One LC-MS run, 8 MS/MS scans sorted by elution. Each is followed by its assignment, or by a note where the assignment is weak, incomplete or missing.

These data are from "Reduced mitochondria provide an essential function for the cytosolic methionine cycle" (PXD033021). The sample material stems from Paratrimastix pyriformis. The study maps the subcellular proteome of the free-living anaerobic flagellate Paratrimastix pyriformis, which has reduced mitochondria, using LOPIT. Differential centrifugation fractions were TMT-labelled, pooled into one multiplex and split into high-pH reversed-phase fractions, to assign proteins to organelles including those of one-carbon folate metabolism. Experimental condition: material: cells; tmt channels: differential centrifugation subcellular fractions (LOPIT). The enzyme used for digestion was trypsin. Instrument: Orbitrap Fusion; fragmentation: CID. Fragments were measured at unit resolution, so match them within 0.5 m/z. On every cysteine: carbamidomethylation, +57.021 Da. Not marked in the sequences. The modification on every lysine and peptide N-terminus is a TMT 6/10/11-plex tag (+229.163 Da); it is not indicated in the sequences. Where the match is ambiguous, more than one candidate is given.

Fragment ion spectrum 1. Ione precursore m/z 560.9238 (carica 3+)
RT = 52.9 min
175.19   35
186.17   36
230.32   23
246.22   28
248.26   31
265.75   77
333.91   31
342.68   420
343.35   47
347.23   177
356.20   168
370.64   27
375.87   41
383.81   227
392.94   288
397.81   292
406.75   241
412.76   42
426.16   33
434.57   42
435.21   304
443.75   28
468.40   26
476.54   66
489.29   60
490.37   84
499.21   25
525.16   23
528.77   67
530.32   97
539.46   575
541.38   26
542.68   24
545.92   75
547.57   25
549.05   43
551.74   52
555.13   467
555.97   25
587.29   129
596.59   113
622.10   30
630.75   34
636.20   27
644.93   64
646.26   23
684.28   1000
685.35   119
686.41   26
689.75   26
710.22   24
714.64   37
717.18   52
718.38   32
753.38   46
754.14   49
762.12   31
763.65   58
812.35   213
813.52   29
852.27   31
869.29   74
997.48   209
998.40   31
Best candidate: unknown

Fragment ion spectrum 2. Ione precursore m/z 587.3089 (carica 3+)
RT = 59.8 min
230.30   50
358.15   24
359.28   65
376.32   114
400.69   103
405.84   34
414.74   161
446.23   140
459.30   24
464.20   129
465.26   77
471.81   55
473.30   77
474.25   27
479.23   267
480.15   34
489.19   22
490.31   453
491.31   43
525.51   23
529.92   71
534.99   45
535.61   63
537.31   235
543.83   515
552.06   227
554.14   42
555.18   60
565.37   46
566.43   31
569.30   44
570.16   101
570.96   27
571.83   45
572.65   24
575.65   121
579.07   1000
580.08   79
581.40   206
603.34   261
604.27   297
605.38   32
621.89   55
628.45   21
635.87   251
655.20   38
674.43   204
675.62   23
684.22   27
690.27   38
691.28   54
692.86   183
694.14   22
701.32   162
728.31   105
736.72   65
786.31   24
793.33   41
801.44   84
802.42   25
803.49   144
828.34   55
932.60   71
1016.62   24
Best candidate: RDEALQQSEDALR - 85% or QMNSHEEALNK selected as M+1 - 5%
Different peptides fit this precursor.
Intensity explained: 30%; Bonds covered: 4 of 12; Species: Paratrimastix pyriformis; Order not fixed by the main ion series: R1-Q6, E9-D10, A11-R13
Interpreted peaks (top candidate):
230.30   50 (?)
358.15   24 (?)
359.28   65 (y3)
376.32   114 (?)
400.69   103 (y7-H2O 2+)
405.84   34 (?)
414.74   161 (?)
446.23   140 (?)
459.30   24 (?)
464.20   129 (?)
465.26   77 (?)
471.81   55 (b6 2+)
473.30   77 (a2)
474.25   27 (?)
479.23   267 (?)
480.15   34 (?)
489.19   22 (?)
490.31   453 (?)
491.31   43 (?)
525.51   23 (?)
529.92   71 (?)
534.99   45 (?)
535.61   63 (?)
537.31   235 (?)
543.83   515 (?)
552.06   227 (?)
554.14   42 (?)
555.18   60 (?)
565.37   46 (?)
566.43   31 (?)
569.30   44 (?)
570.16   101 (?)
570.96   27 (?)
571.83   45 (?)
572.65   24 (?)
575.65   121 (?)
579.07   1000 (b8 2+)
580.08   79 (?)
581.40   206 (precursor-H2O 3+)
603.34   261 (y5)
604.27   297 (?)
605.38   32 (?)
621.89   55 (?)
628.45   21 (?)
635.87   251 (?)
655.20   38 (?)
674.43   204 (?)
675.62   23 (?)
684.22   27 (?)
690.27   38 (y6)
691.28   54 (?)
692.86   183 (?)
694.14   22 (?)
701.32   162 (b4 or b10 2+)
728.31   105 (b11-NH3 2+ or b11-H2O 2+)
736.72   65 (?)
786.31   24 (?)
793.33   41 (?)
801.44   84 (y7-NH3)
802.42   25 (y7-NH3 13C)
803.49   144 (?)
828.34   55 (?)
932.60   71 (?)
1016.62   24 (?)

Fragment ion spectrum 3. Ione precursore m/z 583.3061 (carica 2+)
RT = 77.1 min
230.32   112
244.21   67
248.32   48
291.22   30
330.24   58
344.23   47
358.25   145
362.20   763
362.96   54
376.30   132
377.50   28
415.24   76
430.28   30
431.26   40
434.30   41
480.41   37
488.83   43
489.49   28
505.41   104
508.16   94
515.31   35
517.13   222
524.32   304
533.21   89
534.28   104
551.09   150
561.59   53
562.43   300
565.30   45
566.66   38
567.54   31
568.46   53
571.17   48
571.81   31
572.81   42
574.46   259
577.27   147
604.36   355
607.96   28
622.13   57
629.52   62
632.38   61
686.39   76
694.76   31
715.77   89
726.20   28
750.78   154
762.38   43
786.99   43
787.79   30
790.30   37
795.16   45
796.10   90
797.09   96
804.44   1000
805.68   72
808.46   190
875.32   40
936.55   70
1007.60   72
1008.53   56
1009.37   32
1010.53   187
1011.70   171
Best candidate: no peptide assigned

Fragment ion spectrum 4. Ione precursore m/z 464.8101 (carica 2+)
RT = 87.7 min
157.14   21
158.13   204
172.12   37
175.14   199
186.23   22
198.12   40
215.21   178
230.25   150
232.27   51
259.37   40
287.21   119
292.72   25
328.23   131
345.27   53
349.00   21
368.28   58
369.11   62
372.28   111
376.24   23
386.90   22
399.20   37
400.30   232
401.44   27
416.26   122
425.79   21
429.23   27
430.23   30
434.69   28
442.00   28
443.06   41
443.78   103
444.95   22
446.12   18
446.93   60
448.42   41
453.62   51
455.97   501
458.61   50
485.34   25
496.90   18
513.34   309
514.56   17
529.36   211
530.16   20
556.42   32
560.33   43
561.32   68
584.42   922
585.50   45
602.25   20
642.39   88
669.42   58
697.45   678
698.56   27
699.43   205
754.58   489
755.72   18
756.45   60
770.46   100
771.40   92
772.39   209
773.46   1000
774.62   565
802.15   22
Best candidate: GILALGR - 90%
Intensity explained: 58%; Bonds covered: 6 of 6; Order not fixed by the main ion series: none
Interpreted peaks:
157.14   21 (y1-H2O)
158.13   204 (y1-NH3)
172.12   37 (?)
175.14   199 (y1)
186.23   22 (?)
198.12   40 (?)
215.21   178 (y2-NH3)
230.25   150 (?)
232.27   51 (y2)
259.37   40 (?)
287.21   119 (b1)
292.72   25 (?)
328.23   131 (y3-NH3)
345.27   53 (y3)
349.00   21 (?)
368.28   58 (?)
369.11   62 (?)
372.28   111 (a2)
376.24   23 (?)
386.90   22 (?)
399.20   37 (y4-NH3)
400.30   232 (b2)
401.44   27 (b2 13C)
416.26   122 (y4)
425.79   21 (?)
429.23   27 (?)
430.23   30 (?)
434.69   28 (?)
442.00   28 (?)
443.06   41 (?)
443.78   103 (?)
444.95   22 (?)
446.12   18 (?)
446.93   60 (?)
448.42   41 (?)
453.62   51 (?)
455.97   501 (precursor-H2O 2+)
458.61   50 (?)
485.34   25 (a3)
496.90   18 (?)
513.34   309 (b3)
514.56   17 (?)
529.36   211 (y5)
530.16   20 (y5 13C)
556.42   32 (a4)
560.33   43 (?)
561.32   68 (?)
584.42   922 (b4)
585.50   45 (b4 13C)
602.25   20 (?)
642.39   88 (y6)
669.42   58 (?)
697.45   678 (b5)
698.56   27 (b5 13C)
699.43   205 (?)
754.58   489 (b6)
755.72   18 (b6 13C)
756.45   60 (?)
770.46   100 (?)
771.40   92 (?)
772.39   209 (?)
773.46   1000 (?)
774.62   565 (?)
802.15   22 (?)

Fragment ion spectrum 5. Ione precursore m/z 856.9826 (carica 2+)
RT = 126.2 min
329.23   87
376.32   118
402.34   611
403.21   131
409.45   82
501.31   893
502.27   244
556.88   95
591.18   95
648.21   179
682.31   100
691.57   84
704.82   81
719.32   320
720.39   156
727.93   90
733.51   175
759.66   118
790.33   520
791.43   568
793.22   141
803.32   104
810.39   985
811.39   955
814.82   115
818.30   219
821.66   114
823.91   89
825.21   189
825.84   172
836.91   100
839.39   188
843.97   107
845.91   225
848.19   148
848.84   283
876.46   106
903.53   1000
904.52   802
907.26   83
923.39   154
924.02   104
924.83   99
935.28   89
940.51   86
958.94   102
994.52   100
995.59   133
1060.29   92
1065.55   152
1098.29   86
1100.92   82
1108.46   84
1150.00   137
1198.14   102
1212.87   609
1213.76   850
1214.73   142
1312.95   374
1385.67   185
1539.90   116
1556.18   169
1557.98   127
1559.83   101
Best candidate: VGDFAALPPVDINR - 90%
Intensity explained: 42%; Bonds covered: 7 of 13; Species: Paratrimastix pyriformis; Order not fixed by the main ion series: G2-D3, P8-D11, I12-R14
Interpreted peaks:
329.23   87 (b1)
376.32   118 (?)
402.34   611 (y3)
403.21   131 (y3 13C)
409.45   82 (?)
501.31   893 (b3)
502.27   244 (b3 13C)
556.88   95 (?)
591.18   95 (?)
648.21   179 (b4)
682.31   100 (?)
691.57   84 (?)
704.82   81 (?)
719.32   320 (b5)
720.39   156 (b5 13C)
727.93   90 (?)
733.51   175 (?)
759.66   118 (?)
790.33   520 (b6)
791.43   568 (?)
793.22   141 (?)
803.32   104 (?)
810.39   985 (y7)
811.39   955 (?)
814.82   115 (?)
818.30   219 (?)
821.66   114 (?)
823.91   89 (?)
825.21   189 (?)
825.84   172 (?)
836.91   100 (?)
839.39   188 (?)
843.97   107 (?)
845.91   225 (?)
848.19   148 (precursor-H2O 2+)
848.84   283 (?)
876.46   106 (?)
903.53   1000 (b7)
904.52   802 (?)
907.26   83 (?)
923.39   154 (y8)
924.02   104 (?)
924.83   99 (?)
935.28   89 (?)
940.51   86 (?)
958.94   102 (?)
994.52   100 (y9)
995.59   133 (?)
1060.29   92 (?)
1065.55   152 (y10)
1098.29   86 (?)
1100.92   82 (?)
1108.46   84 (?)
1150.00   137 (?)
1198.14   102 (?)
1212.87   609 (y11)
1213.76   850 (?)
1214.73   142 (?)
1312.95   374 (?)
1385.67   185 (?)
1539.90   116 (?)
1556.18   169 (?)
1557.98   127 (?)
1559.83   101 (?)

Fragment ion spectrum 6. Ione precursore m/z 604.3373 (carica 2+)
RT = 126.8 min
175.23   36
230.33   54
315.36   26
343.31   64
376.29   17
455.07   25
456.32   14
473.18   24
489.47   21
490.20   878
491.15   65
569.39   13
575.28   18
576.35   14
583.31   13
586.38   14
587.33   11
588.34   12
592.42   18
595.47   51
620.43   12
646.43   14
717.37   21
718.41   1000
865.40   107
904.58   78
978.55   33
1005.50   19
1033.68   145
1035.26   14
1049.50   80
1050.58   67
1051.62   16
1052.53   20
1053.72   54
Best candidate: LFLDWER - 70%
Interpreted peaks:
175.23   36 (y1)
230.33   54 (?)
315.36   26 (a1)
343.31   64 (b1)
376.29   17 (?)
455.07   25 (?)
456.32   14 (?)
473.18   24 (y3-NH3)
489.47   21 (?)
490.20   878 (y3)
491.15   65 (y3 13C)
569.39   13 (?)
575.28   18 (?)
576.35   14 (?)
583.31   13 (?)
586.38   14 (?)
587.33   11 (?)
588.34   12 (?)
592.42   18 (?)
595.47   51 (precursor-H2O 2+)
620.43   12 (?)
646.43   14 (?)
717.37   21 (?)
718.41   1000 (y5)
865.40   107 (y6)
904.58   78 (b5)
978.55   33 (?)
1005.50   19 (?)
1033.68   145 (b6)
1035.26   14 (?)
1049.50   80 (?)
1050.58   67 (?)
1051.62   16 (?)
1052.53   20 (?)
1053.72   54 (?)

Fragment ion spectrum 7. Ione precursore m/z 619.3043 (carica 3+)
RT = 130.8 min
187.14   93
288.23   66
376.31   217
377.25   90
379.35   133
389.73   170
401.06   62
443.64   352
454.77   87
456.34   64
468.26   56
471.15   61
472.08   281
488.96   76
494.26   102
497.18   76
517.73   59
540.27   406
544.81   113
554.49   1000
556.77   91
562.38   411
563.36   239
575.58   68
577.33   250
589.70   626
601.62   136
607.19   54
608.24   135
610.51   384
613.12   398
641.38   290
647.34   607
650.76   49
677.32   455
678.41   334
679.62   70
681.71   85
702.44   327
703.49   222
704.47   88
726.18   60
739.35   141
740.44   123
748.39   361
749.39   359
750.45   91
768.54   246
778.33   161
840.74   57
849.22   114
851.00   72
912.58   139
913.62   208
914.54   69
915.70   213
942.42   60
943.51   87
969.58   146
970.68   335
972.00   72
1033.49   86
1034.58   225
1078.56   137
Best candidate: YFVEFYHFDGFR - 85%
Intensity explained: 19%; Bonds covered: 7 of 11; Species: Paratrimastix pyriformis; Order not fixed by the main ion series: F2-E4, G10-R12
Interpreted peaks:
187.14   93 (?)
288.23   66 (?)
376.31   217 (?)
377.25   90 (?)
379.35   133 (y3)
389.73   170 (y6 2+)
401.06   62 (?)
443.64   352 (?)
454.77   87 (?)
456.34   64 (?)
468.26   56 (?)
471.15   61 (y7 2+)
472.08   281 (?)
488.96   76 (y11 3+)
494.26   102 (y4)
497.18   76 (?)
517.73   59 (?)
540.27   406 (b2 or b6 2+)
544.81   113 (y8 2+)
554.49   1000 (?)
556.77   91 (?)
562.38   411 (?)
563.36   239 (?)
575.58   68 (?)
577.33   250 (?)
589.70   626 (?)
601.62   136 (?)
607.19   54 (?)
608.24   135 (b7 2+)
610.51   384 (?)
613.12   398 (?)
641.38   290 (y5)
647.34   607 (?)
650.76   49 (?)
677.32   455 (?)
678.41   334 (?)
679.62   70 (?)
681.71   85 (?)
702.44   327 (?)
703.49   222 (?)
704.47   88 (?)
726.18   60 (?)
739.35   141 (b9 2+)
740.44   123 (?)
748.39   361 (?)
749.39   359 (?)
750.45   91 (?)
768.54   246 (b4)
778.33   161 (y6)
840.74   57 (?)
849.22   114 (?)
851.00   72 (?)
912.58   139 (?)
913.62   208 (?)
914.54   69 (?)
915.70   213 (b5)
942.42   60 (?)
943.51   87 (?)
969.58   146 (?)
970.68   335 (?)
972.00   72 (?)
1033.49   86 (?)
1034.58   225 (?)
1078.56   137 (b6)

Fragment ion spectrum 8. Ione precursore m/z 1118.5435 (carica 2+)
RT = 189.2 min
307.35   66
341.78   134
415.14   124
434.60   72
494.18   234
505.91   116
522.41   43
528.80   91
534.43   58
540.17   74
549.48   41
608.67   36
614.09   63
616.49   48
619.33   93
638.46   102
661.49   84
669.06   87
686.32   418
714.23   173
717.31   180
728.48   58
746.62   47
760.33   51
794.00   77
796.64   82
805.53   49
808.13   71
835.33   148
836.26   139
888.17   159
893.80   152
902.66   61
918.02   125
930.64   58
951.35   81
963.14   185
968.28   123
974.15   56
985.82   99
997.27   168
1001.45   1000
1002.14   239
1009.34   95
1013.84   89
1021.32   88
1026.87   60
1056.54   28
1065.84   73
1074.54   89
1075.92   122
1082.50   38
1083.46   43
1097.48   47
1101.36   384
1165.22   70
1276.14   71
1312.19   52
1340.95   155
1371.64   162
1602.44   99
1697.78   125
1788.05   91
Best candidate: no reliable match